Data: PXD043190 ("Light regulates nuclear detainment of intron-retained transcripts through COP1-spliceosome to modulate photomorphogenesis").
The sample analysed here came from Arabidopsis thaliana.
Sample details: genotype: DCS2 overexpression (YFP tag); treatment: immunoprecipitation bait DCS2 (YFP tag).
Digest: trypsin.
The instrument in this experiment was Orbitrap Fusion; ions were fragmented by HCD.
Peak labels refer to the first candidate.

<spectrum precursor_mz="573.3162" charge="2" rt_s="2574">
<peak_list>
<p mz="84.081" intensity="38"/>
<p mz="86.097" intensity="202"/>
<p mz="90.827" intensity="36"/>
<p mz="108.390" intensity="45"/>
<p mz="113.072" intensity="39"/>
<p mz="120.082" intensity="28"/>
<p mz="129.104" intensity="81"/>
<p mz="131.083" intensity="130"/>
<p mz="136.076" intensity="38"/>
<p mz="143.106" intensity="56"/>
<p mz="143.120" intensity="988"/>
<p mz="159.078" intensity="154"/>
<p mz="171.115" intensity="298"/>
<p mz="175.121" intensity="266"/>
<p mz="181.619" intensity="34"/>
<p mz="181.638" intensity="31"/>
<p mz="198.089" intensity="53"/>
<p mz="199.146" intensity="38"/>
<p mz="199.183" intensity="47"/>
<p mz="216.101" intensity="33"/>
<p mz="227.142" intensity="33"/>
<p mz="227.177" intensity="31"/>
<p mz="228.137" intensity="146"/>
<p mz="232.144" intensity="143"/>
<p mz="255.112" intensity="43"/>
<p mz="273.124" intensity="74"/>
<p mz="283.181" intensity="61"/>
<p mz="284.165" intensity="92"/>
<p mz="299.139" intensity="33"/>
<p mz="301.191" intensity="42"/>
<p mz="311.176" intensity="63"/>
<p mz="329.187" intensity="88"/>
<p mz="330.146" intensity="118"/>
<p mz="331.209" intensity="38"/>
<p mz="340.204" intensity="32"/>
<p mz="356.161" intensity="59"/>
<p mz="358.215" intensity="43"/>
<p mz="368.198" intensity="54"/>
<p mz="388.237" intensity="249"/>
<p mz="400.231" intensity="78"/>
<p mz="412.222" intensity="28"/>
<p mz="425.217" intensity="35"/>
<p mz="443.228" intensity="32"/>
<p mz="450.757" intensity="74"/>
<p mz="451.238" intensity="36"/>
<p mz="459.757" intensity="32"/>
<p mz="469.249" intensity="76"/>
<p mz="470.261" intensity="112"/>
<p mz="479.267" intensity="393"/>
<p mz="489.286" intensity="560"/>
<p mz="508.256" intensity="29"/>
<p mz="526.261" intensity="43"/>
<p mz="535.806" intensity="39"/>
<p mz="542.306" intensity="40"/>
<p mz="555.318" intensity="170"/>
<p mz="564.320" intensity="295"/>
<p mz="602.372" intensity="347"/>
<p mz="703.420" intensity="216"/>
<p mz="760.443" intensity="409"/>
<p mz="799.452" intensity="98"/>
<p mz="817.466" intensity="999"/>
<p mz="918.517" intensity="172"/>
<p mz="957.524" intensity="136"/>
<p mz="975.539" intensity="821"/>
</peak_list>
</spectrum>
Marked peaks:
y1 +R: 175.121
y2 +G: 232.144
y3 +V: 331.209
y4 +G: 388.237
y5 +T: 489.286
y6 +I: 602.372
y7 +T: 703.420
y8 +G: 760.443
y9 +G: 817.466
y10 +T: 918.517
y10²⁺: 459.757
y11 +G: 975.539
b2 +GI: 171.115
b3 +G: 228.137
b4 +T: 329.187
b6 +GG: 443.228
y9-H2O: 799.452
y9-H2O²⁺: 400.231
y10-H2O²⁺: 450.757
y11-H2O: 957.524
y11-H2O²⁺: 479.267
y12-H2O²⁺: 535.806
b4-H2O: 311.176
b5-H2O: 368.198
b6-H2O: 425.217
a2: 143.120
a4: 301.191
parent-H2O²⁺: 564.320
int GT-CO: 131.083
int GT: 159.078
int GTG-H2O: 198.089
int GTG: 216.101
int GTGG: 273.124
imm(L/I): 86.097
Proposed sequence: GIGTGGTITGVGR (prob. 0.99)
Modified residues: none
Share of listed intensity explained: 83%
Bonds covered: 11 of 12
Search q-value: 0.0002
Precursor neutral mass: 1144.618 Da
Stretches of unproven order: G1-I2